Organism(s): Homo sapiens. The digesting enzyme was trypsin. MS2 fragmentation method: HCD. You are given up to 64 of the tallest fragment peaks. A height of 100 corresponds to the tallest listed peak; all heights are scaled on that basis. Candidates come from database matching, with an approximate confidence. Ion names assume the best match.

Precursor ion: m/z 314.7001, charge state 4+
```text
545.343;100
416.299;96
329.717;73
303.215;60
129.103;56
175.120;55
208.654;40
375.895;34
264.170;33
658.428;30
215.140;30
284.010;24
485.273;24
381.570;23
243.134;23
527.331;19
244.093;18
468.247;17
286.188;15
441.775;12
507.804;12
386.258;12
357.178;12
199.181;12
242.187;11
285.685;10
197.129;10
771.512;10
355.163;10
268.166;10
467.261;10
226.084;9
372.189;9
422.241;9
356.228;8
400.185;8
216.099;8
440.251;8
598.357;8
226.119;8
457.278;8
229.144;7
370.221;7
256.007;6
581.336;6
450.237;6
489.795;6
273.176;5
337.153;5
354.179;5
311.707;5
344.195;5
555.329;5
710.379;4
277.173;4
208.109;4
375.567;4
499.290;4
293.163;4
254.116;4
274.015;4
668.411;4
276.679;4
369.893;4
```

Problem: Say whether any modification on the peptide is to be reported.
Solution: No, there is none to report.

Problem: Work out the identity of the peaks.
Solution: 175.120 is y1+, 303.215 is y2+, 416.299 is y3+, 208.654 is y3++, 545.343 is y4+, 273.176 is y4++, 658.428 is y5+, 329.717 is y5++, 771.512 is y6+, 386.258 is y6++, 507.804 is y8++, 381.570 is y9+++, 242.187 is b2+, 356.228 is b3+, 485.273 is b4+, 598.357 is b5+, 286.188 is y2-NH3+, 527.331 is y4-H2O+, 264.170 is y4-H2O++, 441.775 is y7-H2O++, 499.290 is y8-NH3++, 467.261 is b4-H2O+, 468.247 is b4-NH3+, 581.336 is b5-NH3+, 457.278 is a4+, 215.140 is EL-CO internal, 216.099 is NE-CO internal, 226.084 is NE-H2O internal, 243.134 is EL internal, 244.093 is NE internal, 354.179 is KNE-H2O internal, 357.178 is NEL internal, 372.189 is KNE internal

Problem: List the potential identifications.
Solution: LKNELLEIKR, 0.99

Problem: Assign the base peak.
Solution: The ion y4+ gives the peak at m/z 545.343; it corresponds to the last 4 residues (EIKR), charge 1+.